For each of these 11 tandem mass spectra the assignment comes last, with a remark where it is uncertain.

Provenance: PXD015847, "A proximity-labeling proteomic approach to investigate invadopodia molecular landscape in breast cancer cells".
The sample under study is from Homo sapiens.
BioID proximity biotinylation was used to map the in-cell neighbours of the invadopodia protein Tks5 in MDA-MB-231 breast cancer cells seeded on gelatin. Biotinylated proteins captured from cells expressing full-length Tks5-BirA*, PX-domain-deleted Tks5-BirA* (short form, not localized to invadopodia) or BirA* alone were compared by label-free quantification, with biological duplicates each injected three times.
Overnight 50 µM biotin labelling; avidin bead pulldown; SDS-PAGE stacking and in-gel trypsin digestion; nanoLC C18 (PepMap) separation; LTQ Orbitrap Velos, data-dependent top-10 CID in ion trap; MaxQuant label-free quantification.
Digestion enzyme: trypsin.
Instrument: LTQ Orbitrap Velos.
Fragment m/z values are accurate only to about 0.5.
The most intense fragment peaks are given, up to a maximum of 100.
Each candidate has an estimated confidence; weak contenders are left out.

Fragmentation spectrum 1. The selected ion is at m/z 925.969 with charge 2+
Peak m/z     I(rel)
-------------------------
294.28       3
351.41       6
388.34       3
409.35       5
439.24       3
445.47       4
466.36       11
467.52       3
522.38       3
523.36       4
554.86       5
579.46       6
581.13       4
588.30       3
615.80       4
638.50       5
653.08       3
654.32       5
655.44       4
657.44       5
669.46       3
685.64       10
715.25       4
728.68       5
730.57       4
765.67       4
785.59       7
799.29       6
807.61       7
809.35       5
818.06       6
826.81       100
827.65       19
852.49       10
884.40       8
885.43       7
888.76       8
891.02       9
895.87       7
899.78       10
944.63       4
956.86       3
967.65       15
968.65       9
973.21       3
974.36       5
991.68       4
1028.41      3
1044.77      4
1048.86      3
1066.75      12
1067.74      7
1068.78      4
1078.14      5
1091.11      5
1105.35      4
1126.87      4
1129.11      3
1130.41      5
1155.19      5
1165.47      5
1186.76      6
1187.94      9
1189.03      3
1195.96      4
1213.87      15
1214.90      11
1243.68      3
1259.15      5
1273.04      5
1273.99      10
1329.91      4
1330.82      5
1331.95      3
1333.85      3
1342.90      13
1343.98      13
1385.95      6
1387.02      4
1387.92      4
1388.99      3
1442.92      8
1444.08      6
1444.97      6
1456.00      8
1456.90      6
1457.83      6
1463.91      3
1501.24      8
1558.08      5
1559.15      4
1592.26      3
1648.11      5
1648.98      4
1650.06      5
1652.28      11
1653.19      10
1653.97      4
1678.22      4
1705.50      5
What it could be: {"AQPVIEFVC(+57.02)E(+57.02)VLDFK": "low, 40%", "AQPVIEFVC(+57.02)EVLD(+57.02)FK": "very low, 35%"}
Positional isomers that this scan does not fully resolve.
Peak identities under the best match: y13²⁺ (826.81), y9 (1213.87), y7 (967.65), y10 iso1 (1343.98), y10 (1342.90), y8 (1066.75), y9 iso1 (1214.90), y13 (1652.28), y13 iso1 (1653.19), y7 iso1 (968.65), b12 (1442.92), y11 (1456.00), b7 (785.59), y6 (807.61), y8 iso1 (1067.74), y11 iso1 (1456.90), b12 iso1 (1444.08), b13 (1558.08), b6 (638.50), y3 (409.35), b13 iso1 (1559.15), b9 (1044.77), b11 (1329.91), y4 (522.38), y8-H2O (1048.86), y2 (294.28)

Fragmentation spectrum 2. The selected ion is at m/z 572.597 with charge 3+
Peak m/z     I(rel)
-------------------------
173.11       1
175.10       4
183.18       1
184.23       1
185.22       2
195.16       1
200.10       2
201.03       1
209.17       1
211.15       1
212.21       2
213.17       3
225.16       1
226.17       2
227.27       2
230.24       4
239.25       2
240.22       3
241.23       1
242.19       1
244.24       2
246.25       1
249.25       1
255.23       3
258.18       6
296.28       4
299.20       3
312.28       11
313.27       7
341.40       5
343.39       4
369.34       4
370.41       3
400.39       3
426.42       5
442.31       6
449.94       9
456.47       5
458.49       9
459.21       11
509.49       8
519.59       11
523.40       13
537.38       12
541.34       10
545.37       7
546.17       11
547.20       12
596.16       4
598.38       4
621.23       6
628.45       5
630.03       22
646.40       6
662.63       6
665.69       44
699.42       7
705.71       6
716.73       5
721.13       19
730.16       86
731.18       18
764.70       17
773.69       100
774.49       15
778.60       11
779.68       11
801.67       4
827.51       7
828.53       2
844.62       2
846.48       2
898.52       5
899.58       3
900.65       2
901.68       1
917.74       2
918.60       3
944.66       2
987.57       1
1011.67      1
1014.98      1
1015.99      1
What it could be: {"(+57.02)-ISEAC(+57.02)SLAQQSGDHR": "moderate, 65%"}
Peak identities: y14²⁺ (773.69), y13²⁺ (730.16), y12²⁺ (665.69), y11²⁺ (630.03), y13-H2O²⁺ (721.13), y14-H2O²⁺ (764.70), y2 (312.28), b4 (458.49), y8²⁺ (449.94), b9²⁺ (509.49), y7 (827.51), y6 (699.42), b2 (258.18), y8 (898.52), b3-H2O (369.34), y1 (175.10), a2 (230.24), b2-H2O (240.22), y7 iso1 (828.53)

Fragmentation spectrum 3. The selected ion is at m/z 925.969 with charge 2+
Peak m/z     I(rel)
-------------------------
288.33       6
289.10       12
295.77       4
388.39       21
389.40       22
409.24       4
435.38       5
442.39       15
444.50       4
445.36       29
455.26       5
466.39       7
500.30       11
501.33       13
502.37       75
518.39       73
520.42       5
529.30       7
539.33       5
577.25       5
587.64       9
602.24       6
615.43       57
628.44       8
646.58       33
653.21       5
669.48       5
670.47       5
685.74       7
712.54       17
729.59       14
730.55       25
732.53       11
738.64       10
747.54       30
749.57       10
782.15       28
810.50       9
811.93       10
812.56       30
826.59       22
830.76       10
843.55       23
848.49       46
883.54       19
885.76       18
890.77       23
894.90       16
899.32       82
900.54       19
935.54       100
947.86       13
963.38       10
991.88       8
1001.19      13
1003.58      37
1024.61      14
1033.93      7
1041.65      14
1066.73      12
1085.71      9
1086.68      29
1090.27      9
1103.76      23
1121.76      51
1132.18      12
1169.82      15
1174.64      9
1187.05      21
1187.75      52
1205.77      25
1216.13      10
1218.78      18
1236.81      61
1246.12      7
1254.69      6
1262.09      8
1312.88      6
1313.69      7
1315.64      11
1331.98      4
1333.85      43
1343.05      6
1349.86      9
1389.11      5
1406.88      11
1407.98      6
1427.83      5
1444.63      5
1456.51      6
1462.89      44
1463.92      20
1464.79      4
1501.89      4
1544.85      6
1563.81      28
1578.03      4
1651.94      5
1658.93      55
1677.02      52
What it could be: {"(+27.99)-LFVGGLDWSTTQETLR": "high, 90%"}
Peak identities: y8 (935.54), b5 (502.37), y4 (518.39), y10 (1236.81), b6 (615.43), b15-H2O (1658.93), b11-H2O (1187.75), b15 (1677.02), y9 (1121.76), y7 (848.49), b13 (1462.89), b12 (1333.85), b9 (1003.58), y5 (646.58), y6 (747.54), b10-H2O (1086.68), b4 (445.36), b14 (1563.81), y14²⁺ (782.15), b11 (1205.77), b7 (730.55), y9-H2O (1103.76), y3 (389.40), b3 (388.39), y10-H2O (1218.78), b7-H2O (712.54), y6-H2O (729.59), y4-NH3 (501.33), b2 (289.10), y12 (1406.88), y13²⁺ (732.53), b12-H2O (1315.64), y11 (1349.86), y5-H2O (628.44), y2 (288.33), y14-H2O (1544.85), y12 iso1 (1407.98), b13-H2O (1444.63), y11-H2O (1331.98)

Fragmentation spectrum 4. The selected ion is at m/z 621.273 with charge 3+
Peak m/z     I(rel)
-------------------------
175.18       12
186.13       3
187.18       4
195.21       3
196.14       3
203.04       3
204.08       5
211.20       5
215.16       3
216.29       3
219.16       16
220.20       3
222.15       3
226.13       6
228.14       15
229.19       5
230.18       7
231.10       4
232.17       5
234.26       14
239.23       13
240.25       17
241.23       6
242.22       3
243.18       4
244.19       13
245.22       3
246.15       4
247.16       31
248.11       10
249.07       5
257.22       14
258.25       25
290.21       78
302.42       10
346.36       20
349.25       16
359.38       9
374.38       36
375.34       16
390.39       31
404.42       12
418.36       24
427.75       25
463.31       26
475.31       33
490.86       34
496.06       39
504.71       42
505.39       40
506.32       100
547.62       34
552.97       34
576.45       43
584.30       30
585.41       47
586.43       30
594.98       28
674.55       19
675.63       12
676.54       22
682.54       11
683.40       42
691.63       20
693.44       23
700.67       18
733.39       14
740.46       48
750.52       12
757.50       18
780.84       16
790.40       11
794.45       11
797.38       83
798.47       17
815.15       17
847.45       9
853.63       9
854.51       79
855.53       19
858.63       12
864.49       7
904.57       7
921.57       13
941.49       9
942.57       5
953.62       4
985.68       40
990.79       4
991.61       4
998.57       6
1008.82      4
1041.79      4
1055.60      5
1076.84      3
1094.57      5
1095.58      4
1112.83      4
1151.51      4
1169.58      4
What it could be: {"QHGEQLGGGGSGGGGYNN(+0.98)SK": "high, 90%", "QHGEQLGGGGSGGGGYN(+0.98)NSK": "very low, 10%"}
Positional isomers that this scan does not fully resolve.
Peak identities under the best match: y8 (797.38), y9 (854.51), y7 (740.46), y14²⁺ (585.41), b11²⁺ (504.71), y6 (683.40), b13-H2O²⁺ (552.97), y4 (463.31), y9²⁺ (427.75), b6 (693.44), b16-H2O²⁺ (691.63), y9 iso1 (855.53), b16²⁺ (700.67), b17²⁺ (757.50), b18²⁺ (815.15), y8 iso1 (798.47), y3 (349.25), y2 (234.26), b7-NH3 (733.39), b10 (921.57), b19²⁺ or y19-H2O²⁺ (858.63), y3²⁺ (175.18), b8²⁺ (404.42), b7 (750.52), b9-NH3 (847.45), y10 (941.49), b9 (864.49), y11 (998.57), y12 (1055.60), y10 iso1 (942.57), y4²⁺ (232.17), y14 (1169.58)

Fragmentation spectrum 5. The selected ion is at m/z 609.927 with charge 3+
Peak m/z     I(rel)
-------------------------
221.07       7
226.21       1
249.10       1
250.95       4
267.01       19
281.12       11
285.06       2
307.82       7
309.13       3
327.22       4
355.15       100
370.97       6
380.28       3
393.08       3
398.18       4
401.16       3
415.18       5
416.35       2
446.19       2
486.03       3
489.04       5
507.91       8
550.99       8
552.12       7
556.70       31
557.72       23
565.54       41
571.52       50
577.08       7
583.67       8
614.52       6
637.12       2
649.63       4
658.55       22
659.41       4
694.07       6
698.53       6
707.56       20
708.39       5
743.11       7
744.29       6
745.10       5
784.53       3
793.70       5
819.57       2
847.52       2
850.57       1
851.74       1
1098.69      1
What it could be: {"QNTAWDTETS(+79.97)PRGER": "moderate, 80%", "QNTAWDTET(+79.97)SPRGER": "very low, 10%", "QNTAWDT(+79.97)ETSPRGER": "very low, 10%"}
Positional isomers that this scan does not fully resolve.
Peak identities under the best match: y10-H3PO4²⁺ (565.54), y9²⁺ (556.70), y11-H3PO4²⁺ (658.55), y11²⁺ (707.56), y9-H3PO4²⁺ (507.91), y12²⁺ (743.11), y5²⁺ (307.82), y12-H3PO4²⁺ (694.07), b4 (415.18), b3-NH3 (327.22), b4-NH3 (398.18)

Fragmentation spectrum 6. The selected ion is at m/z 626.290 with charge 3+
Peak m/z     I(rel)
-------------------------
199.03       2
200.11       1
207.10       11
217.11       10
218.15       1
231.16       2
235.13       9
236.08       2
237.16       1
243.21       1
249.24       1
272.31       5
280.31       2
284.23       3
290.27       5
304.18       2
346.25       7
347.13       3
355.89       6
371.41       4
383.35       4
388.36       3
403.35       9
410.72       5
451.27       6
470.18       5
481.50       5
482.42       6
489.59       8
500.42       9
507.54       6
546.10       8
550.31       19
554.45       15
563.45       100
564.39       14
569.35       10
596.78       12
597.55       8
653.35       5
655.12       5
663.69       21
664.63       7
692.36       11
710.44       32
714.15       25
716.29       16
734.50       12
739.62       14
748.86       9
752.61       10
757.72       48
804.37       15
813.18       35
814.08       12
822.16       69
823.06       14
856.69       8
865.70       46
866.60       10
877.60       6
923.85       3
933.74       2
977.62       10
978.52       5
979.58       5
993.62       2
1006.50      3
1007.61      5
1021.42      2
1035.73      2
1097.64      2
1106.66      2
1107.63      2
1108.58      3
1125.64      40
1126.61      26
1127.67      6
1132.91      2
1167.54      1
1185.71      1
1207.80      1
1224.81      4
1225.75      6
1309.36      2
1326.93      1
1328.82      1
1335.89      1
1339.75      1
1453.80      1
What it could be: {"FSESTTVFT(-18.01)GQC(+57.02)FIDR": "low, 60%"}
Peak identities: y9²⁺ (563.45), y14²⁺ (822.16), y13²⁺ (757.72), y15²⁺ (865.70), y9 (1125.64), y14-H2O²⁺ (813.18), y5 (710.44), y9 iso1 (1126.61), y12²⁺ (714.15), y11²⁺ (663.69), y4 (550.31), y9-H2O²⁺ (554.45), b7-H2O (734.50), y5-H2O (692.36), a2 (207.10), b2-H2O (217.11), b7 (752.61), b2 (235.13), y3 (403.35), y15-H2O²⁺ (856.69), y8²⁺ (489.59), b3-H2O (346.25), y7-H2O (877.60), b4 (451.27), y5²⁺ (355.89), y2-H2O (272.31), b6 (653.35), y2 (290.27), y10 (1224.81), y9-NH3 (1108.58)

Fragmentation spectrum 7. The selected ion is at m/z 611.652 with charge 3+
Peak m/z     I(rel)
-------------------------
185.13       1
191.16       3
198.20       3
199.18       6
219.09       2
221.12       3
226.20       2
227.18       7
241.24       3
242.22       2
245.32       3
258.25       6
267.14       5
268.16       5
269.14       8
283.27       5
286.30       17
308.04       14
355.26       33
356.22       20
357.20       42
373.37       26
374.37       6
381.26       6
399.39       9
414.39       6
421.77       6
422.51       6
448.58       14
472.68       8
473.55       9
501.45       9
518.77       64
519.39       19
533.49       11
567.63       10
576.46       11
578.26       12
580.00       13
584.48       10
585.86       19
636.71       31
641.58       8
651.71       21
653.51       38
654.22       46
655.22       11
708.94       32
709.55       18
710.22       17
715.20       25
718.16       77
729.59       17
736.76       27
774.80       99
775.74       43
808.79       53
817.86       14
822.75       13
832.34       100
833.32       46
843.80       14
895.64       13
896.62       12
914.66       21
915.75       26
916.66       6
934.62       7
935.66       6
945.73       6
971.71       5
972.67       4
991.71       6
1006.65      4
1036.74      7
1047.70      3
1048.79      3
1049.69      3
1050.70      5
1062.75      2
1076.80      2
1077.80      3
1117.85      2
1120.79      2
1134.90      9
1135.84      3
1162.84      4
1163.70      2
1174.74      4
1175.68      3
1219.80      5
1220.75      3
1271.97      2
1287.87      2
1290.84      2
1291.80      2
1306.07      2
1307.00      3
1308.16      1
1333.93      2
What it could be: {"(+57.02)-IDIYHYELDIKPEK": "moderate, 70%", "ID(+57.02)IYHYELDIKPEK": "very low, 10%"}
Positional isomers that this scan does not fully resolve.
Peak identities under the best match: y13²⁺ (832.34), y12²⁺ (774.80), y11²⁺ (718.16), y11-H2O²⁺ (708.94), y10²⁺ (636.71), y3 (373.37), y6 (729.59), b2 (286.30), b13²⁺ (843.80), y5²⁺ (308.04), y9²⁺ (567.63), b3 (399.39), y4 (501.45), y3 iso1 (374.37), b3-H2O (381.26), y7²⁺ (421.77), y8 (971.71)

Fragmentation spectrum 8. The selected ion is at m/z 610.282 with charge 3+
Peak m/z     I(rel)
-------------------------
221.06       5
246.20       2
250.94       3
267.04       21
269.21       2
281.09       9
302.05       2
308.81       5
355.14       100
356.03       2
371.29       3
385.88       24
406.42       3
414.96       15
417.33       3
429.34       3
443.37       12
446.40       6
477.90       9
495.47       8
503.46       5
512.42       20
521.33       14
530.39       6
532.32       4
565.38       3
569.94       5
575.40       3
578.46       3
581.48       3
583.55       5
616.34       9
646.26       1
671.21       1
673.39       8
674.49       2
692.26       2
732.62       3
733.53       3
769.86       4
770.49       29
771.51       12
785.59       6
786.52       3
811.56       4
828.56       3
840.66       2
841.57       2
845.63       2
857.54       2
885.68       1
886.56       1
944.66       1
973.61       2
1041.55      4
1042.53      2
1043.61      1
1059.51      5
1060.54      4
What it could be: {"GGSQRGRADTGLET(+79.97)STR": "low, 55%", "GGSQRGRADTGLETST(+79.97)R": "very low, 20%", "GGSQRGRADTGLETS(+79.97)TR": "very low, 15%"}
Positional isomers that this scan does not fully resolve.
Peak identities under the best match: b8 (770.49), b8²⁺ (385.88), y9-H2O²⁺ (521.33), b9²⁺ (443.37), b8 iso1 (771.51), y5 (673.39), y9²⁺ (530.39), y4-H3PO4 (446.40), y9 (1059.51), y9 iso1 (1060.54), y5-H3PO4 (575.40), y5 iso1 (674.49)

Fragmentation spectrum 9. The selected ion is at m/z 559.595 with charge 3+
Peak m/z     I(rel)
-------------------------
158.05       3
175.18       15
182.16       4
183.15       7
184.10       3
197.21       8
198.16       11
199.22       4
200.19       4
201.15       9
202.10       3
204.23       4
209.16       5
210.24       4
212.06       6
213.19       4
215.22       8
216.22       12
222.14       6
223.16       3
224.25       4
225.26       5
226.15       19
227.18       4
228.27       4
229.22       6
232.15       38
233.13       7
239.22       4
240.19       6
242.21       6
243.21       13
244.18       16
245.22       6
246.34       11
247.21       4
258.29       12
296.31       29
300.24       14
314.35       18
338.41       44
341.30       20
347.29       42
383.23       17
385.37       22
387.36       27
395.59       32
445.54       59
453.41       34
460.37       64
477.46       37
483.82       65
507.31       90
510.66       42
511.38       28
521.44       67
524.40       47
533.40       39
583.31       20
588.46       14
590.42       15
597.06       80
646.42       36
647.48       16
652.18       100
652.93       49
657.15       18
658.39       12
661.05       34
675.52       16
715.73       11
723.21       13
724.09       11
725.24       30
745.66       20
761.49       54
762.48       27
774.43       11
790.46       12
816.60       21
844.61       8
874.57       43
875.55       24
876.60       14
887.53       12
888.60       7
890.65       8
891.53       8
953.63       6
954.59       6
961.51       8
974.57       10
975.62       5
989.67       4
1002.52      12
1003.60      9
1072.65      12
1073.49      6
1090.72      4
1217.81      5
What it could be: {"DLKQGDDDDSKIN(+0.98)GR": "very high, 99%"}
Peak identities: y11²⁺ (597.06), y14³⁺ (521.44), y13³⁺ (483.82), y4 (460.37), b5-H2O (524.40), y6²⁺ (338.41), y9²⁺ (510.66), y3 (347.29), y2 (232.15), y8²⁺ (453.41), y12²⁺ (661.05), y7²⁺ (395.59), y13²⁺ (725.24), y9³⁺ (341.30), y6 (675.52), y1 (175.18), y5 (588.46), b4²⁺ (243.21), b9 (1002.52), b8 (887.53), y7 (790.46), b9 iso1 (1003.60), a2 (201.15), y2-NH3 (215.22), b8 iso1 (888.60), b2 (229.22)

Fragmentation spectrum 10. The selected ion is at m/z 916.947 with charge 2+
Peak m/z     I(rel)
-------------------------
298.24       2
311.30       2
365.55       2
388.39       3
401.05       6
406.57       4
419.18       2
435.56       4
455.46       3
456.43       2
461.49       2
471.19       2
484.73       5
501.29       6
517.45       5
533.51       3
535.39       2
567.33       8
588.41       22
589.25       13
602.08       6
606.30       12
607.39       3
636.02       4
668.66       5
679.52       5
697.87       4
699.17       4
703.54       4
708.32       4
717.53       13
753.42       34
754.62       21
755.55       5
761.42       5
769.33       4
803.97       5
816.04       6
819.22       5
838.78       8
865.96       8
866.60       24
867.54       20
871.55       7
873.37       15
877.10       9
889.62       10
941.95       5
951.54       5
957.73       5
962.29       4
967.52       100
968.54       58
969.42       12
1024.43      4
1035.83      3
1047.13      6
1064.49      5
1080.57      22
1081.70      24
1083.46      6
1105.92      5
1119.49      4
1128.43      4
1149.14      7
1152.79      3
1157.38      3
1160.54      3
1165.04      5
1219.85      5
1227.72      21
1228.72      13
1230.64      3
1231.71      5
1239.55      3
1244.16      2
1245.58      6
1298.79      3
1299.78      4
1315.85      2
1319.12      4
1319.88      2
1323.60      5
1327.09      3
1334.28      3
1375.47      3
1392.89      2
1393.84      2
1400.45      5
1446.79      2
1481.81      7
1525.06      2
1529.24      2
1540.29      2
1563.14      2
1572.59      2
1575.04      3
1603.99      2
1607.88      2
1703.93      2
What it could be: {"(+42.01)-LMFTAFLPDSTGSFTR": "high, 90%"}
Peak identities: y9 (967.52), y9 iso1 (968.54), b6 (753.42), b7 (866.60), b5-H2O (588.41), y10 (1080.57), b6 iso1 (754.62), y11 (1227.72), y11 iso1 (1228.72), b5 (606.30), y5 (567.33), b12 (1323.60), y12 (1298.79), b5 iso1 (607.39), b4 (535.39)

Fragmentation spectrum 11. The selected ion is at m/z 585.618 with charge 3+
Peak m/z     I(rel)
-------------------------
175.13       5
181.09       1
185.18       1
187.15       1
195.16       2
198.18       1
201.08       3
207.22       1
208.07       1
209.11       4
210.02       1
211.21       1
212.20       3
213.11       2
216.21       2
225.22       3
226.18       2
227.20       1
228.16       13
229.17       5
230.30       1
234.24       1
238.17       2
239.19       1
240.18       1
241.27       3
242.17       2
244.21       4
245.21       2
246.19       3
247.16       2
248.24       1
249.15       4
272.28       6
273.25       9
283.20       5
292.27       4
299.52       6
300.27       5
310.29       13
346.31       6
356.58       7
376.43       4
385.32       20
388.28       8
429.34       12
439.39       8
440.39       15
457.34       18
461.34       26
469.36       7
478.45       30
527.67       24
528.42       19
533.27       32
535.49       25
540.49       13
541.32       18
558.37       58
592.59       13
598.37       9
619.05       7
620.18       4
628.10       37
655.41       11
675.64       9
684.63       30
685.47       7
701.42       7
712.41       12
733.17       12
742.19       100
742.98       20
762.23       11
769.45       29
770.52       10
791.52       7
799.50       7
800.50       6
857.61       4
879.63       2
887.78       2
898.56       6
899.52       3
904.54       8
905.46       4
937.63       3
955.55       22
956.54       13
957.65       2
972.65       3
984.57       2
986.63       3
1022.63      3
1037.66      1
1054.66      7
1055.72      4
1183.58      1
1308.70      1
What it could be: {"(+57.02)-SKDLAEVGEGGGHSQAR": "low, 45%", "SKD(+57.02)LAEVGEGGGHSQAR": "very low, 20%", "SK(+57.02)DLAEVGEGGGHSQAR": "very low, 10%"}
Positional isomers that this scan does not fully resolve.
Peak identities under the best match: y15²⁺ (742.19), y13²⁺ (628.10), y10²⁺ (478.45), y14²⁺ (684.63), y8 (769.45), y4 (461.34), y11²⁺ or b16³⁺ (527.67), y10 (955.55), y8²⁺ (385.32), y12²⁺ (592.59), y2-H2O (228.16), y10 iso1 (956.54), y7 (712.41), b8²⁺ (429.34), y6 (655.41), y8 iso1 (770.52), y5 (598.37), b2 (273.25), y14-H2O²⁺ (675.64), b3 (388.28), b6 (701.42), y11 (1054.66), y9 (898.56), y1 (175.13), b8 (857.61), y11 iso1 (1055.72), b9 (986.63), y9 iso1 (899.52), y2 (246.19), y12 (1183.58)